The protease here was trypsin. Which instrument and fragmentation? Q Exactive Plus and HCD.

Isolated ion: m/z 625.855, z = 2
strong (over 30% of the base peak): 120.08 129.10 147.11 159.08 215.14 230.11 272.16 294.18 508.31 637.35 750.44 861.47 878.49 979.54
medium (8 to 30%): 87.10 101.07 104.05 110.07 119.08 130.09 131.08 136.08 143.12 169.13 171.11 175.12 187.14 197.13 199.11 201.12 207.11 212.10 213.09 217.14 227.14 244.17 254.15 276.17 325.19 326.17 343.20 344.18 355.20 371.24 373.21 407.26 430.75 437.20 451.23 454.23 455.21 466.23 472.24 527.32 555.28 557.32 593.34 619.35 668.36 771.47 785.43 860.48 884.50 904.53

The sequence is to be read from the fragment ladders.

The precursor has m/z 625.855 and charge 2+, which gives a neutral mass of 1249.695 Da.

y ladder as read from the C-terminus, with water plus a proton (19.018) as the base:
y1 147.11: +128.09 = K
y2 294.18: +147.07 = F
y3 407.26: +113.08 = L/I
y4 508.31: +101.05 = T
y5 637.35: +129.04 = E
y6 750.44: +113.09 = L/I
y7 878.49: +128.05 = Q
y8 979.54: +101.05 = T
Delta mass, final y ion to intact peptide (MH+): 271.16 = a gap (residues unknown)

b ladder, starting at 1.007 for a proton, read from the N-terminus:
b2 159.08: +158.07 = maybe A + S, or G + T; order not shown
b3 272.16: +113.08 = L/I
b4 373.21: +101.05 = T

What the steps support is {158.07}LTQLETLFK; they leave the rest open. Each L may be isoleucine.

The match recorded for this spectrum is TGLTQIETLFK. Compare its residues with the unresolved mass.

Gap 158.07 -> TG (158.069)
The peptide's calculated mass is 1249.692 Da.

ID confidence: near certain
What each peak is:
147.11 → y1 +K
294.18 → y2 +F
407.26 → y3 +L
508.31 → y4 +T
637.35 → y5 +E
750.44 → y6 +I
878.49 → y7 +Q
979.54 → y8 +T
159.08 → b2 +TG
272.16 → b3 +L
373.21 → b4 +T
129.10 → y1-H2O
130.09 → y1-NH3
276.17 → y2-H2O
619.35 → y5-H2O
860.48 → y7-H2O
861.47 → y7-NH3
430.75 → y7-H2O^2
254.15 → b3-H2O
355.20 → b4-H2O
131.08 → a2
244.17 → a3
143.12 → GL-CO internal
171.11 → GL internal
187.14 → LT-CO internal
197.13 → LT-H2O internal
212.10 → TQ-H2O internal
215.14 → LT internal
230.11 → TQ internal
325.19 → LTQ-H2O internal
326.17 → IET-H2O internal
343.20 → LTQ internal
344.18 → IET internal
472.24 → TQIE internal
101.07 → immonium Q
120.08 → immonium F